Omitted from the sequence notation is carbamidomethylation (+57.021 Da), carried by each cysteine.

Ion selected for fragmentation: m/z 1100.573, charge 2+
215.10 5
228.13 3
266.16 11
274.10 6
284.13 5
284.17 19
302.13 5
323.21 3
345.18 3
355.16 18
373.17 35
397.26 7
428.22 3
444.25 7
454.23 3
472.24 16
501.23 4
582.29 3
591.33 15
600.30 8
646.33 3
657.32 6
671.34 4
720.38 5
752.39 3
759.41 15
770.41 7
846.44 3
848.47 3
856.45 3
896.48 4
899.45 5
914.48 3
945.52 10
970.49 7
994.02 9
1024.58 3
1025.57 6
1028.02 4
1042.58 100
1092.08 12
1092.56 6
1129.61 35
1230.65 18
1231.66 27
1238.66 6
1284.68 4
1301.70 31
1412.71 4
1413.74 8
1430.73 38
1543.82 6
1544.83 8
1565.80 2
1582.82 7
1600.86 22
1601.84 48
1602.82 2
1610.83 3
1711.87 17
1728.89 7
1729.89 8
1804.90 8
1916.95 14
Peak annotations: 284.17 -> y_2 +HK; 397.26 -> y_3 +I; 591.33 -> y_5 +GH; 720.38 -> y_6 +E; 848.47 -> y_7 +K; 945.52 -> y_8 +P; 1042.58 -> y_9 +P; 1129.61 -> y_10 +S; 1230.65 -> y_11 +T; 1301.70 -> y_12 +A; 1430.73 -> y_13 +E; 1543.82 -> y_14 +L; 1600.86 -> y_15 +G; 1728.89 -> y_16 +Q; 914.48 -> y_17++ +V; 215.10 -> b_2 +VD; 302.13 -> b_3 +S; 373.17 -> b_4 +A; 472.24 -> b_5 +V; 600.30 -> b_6 +Q; 657.32 -> b_7 +G; 770.41 -> b_8 +L; 899.45 -> b_9 +E; 970.49 -> b_10 +A; 1916.95 -> b_19; 266.16 -> y_2-H2O; 1024.58 -> y_9-H2O; 1025.57 -> y_9-NH3; 1284.68 -> y_12-NH3; 1412.71 -> y_13-H2O; 1582.82 -> y_15-H2O; 1711.87 -> y_16-NH3; 856.45 -> y_16-NH3++; 284.13 -> b_3-H2O; 355.16 -> b_4-H2O; 454.23 -> b_5-H2O; 582.29 -> b_6-H2O; 752.39 -> b_8-H2O; 345.18 -> a_4; 444.25 -> a_5; 1092.08 -> p-NH3++; 228.13 -> VQ internal; 274.10 -> DSA internal; 323.21 -> PPK internal; 428.22 -> QGLE internal; 646.33 -> PPKEGH internal; 1544.83 -> y_14 M+1; 1729.89 -> y_16 M+1
Proposed sequence: VDSAVQGLEATSPPKEGHIHK (prob. 99%)
Formula: C95H154N28O32
Bond coverage: 17 of 20
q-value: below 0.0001
Protein's organism: Sordaria macrospora
Observed mass: 2199.131 Da
Order not fixed by the main ion series: V1-D2, G17-H18, H20-K21

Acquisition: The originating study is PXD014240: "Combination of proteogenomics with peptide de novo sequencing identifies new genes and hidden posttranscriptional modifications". Biological source: Sordaria macrospora. Protease: trypsin.